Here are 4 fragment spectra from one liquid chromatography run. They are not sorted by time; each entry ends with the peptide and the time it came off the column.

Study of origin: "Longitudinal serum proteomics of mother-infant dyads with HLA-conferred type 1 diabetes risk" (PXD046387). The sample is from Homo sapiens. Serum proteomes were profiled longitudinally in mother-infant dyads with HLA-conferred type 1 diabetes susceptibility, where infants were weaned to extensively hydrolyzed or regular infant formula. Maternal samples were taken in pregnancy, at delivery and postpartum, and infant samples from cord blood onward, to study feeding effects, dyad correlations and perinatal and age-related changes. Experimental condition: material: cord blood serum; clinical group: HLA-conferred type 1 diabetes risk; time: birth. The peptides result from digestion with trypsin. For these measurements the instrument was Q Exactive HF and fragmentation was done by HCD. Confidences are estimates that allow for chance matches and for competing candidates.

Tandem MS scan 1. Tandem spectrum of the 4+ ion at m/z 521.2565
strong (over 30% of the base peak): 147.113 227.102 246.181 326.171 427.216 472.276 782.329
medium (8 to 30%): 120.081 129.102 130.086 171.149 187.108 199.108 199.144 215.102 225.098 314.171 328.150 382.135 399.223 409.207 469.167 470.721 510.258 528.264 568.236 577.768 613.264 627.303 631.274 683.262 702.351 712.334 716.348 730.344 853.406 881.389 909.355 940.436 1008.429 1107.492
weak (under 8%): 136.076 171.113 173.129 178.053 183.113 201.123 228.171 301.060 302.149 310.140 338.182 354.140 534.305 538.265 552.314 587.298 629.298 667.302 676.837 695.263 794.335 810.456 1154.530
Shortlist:
* TPEVTCVVVDVSHEDPEVK: near certain
Ion assignments: 129.10 [y1-H2O] | 130.09 [y1-NH3] | 147.11 [y1] | 171.11 [a2] | 171.15 [VV-CO internal] | 173.13 [VT-CO internal] | 183.11 [VT-H2O internal] | 187.11 [VS internal] | 199.11 [b2] | 199.14 [VV internal] | 201.12 [VT internal] | 215.10 [VD internal] | 225.10 [SH internal] | 227.10 [PE internal] | 228.17 [y2-H2O] | 246.18 [y2] | 310.14 [b3-H2O] | 314.17 [VVD internal] | 326.17 [PEV internal] | 328.15 [b3] | 354.14 [SHE internal] | 382.14 [HED internal] | 399.22 [a4] | 409.21 [b4-H2O] | 427.22 [b4] | 469.17 [SHED internal] | 470.72 [y8^2+] | 472.28 [y4] | 510.26 [b5-H2O] | 528.26 [b5] | 577.77 [y10^2+] | 587.30 [y5] | 613.26 [b6-H2O] | 627.30 [y11^2+] | 629.30 [PEVTCV internal] | 631.27 [b6] | 676.84 [y12^2+] | 702.35 [a7] | 712.33 [b7-H2O] | 716.35 [y6] | 730.34 [b7] | 853.41 [y7] | 940.44 [y8] | 1154.53 [y10]
RT: 29.2 min

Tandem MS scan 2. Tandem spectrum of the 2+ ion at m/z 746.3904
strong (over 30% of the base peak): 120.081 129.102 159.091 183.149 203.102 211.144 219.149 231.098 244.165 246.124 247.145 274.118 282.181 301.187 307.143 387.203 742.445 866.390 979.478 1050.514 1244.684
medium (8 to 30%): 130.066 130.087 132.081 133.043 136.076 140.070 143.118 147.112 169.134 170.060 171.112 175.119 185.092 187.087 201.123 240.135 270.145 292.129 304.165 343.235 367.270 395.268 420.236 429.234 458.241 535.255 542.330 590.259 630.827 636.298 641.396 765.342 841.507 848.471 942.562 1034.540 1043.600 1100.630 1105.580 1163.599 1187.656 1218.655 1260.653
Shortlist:
* SWLAWYQQKPGK: near certain
Ion assignments: 129.10 [y1-H2O] | 130.09 [y1-NH3] | 136.08 [imm. Y] | 147.11 [y1] | 159.09 [imm. W] | 246.12 [a2] | 274.12 [b2] | 301.19 [y3] | 387.20 [b3] | 458.24 [b4] | 1034.54 [y8] | 1105.58 [y9] | 1218.66 [y10]
RT: 28.0 min

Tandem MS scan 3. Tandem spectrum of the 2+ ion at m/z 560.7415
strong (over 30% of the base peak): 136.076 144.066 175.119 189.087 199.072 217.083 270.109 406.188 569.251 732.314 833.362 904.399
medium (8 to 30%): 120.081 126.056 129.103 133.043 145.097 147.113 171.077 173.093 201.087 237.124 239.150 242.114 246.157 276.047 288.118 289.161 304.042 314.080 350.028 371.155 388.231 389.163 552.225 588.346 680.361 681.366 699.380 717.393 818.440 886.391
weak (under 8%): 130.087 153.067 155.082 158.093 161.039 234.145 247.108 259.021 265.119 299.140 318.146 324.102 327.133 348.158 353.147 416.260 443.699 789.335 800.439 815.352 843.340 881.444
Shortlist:
* DTATYYC(cam)AR: near certain
Ion assignments: 133.04 [imm. C(cam)] | 136.08 [imm. Y] | 145.10 [TA-CO internal] | 155.08 [TA-H2O internal] | 158.09 [y1-NH3] | 173.09 [TA internal] | 175.12 [y1] | 189.09 [a2] | 199.07 [b2-H2O] | 217.08 [b2] | 237.12 [TY-CO internal] | 246.16 [y2] | 247.11 [TY-H2O internal] | 265.12 [TY internal] | 270.11 [b3-H2O] | 288.12 [b3] | 299.14 [YY-CO internal] | 324.10 [YC(cam) internal] | 327.13 [YY internal] | 371.16 [b4-H2O] | 389.16 [b4] | 406.19 [y3] | 443.70 [y7-H2O^2+] | 552.23 [b5] | 569.25 [y4] | 732.31 [y5] | 815.35 [y6-H2O] | 833.36 [y6] | 886.39 [y7-H2O] | 904.40 [y7]
RT: 12.9 min

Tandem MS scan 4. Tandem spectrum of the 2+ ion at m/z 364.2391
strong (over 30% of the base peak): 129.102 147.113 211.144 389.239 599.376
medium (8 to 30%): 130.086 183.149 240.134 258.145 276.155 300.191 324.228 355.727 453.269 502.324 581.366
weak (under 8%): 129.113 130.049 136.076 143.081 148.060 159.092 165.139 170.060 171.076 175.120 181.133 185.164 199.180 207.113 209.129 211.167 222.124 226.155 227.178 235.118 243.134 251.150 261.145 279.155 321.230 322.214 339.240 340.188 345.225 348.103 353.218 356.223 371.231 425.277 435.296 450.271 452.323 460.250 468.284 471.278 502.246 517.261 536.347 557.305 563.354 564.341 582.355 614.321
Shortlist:
* KPLIGTV: very likely
Ion assignments: 209.13 [b2-NH3] | 226.16 [b2] | 258.15 [y3-H2O] | 276.16 [y3] | 321.23 [b3-H2O] | 322.21 [b3-NH3] | 324.23 [PLI internal] | 339.24 [b3] | 355.73 [precursor-NH3^2+] | 371.23 [y4-H2O] | 389.24 [y4] | 435.30 [b4-NH3] | 452.32 [b4] | 502.32 [y5] | 581.37 [y6-H2O] | 599.38 [y6]
RT: 8.9 min